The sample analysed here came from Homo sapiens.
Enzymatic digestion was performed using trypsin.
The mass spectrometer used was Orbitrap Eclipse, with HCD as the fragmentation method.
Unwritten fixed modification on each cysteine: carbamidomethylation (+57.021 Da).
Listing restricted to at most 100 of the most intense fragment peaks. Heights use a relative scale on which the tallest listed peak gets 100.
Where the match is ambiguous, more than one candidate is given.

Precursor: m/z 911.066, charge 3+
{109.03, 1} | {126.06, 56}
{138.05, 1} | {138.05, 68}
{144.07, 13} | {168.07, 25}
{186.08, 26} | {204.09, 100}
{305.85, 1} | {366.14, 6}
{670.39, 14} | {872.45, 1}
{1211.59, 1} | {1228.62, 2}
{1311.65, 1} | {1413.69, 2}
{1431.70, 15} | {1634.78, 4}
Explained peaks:
670.39 y6
872.45 y8
138.05 HexNAc fragment oxonium
144.07 HexNAc fragment oxonium
168.07 HexNAc-2H2O oxonium
186.08 HexNAc-H2O oxonium
204.09 HexNAc oxonium
366.14 HexHexNAc oxonium
1228.62 Y0
1431.70 Y1
1634.78 Y2
Hits:
1. EN(+1501.56)ISDPTSPLR with an M+1 precursor | 0.90
Calculated mass: 2729.1649 Da
Matched intensity: 81%
Backbone bonds with an ion: 2 of 10
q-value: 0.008
Source protein: Immunoglobulin J chain (JCHAIN, P01591)
Position in protein: 70-80
Measured neutral mass: 2730.176 Da (M+1 peak)
Stretches of unproven order: E1-I3, S4-D5, P6-R11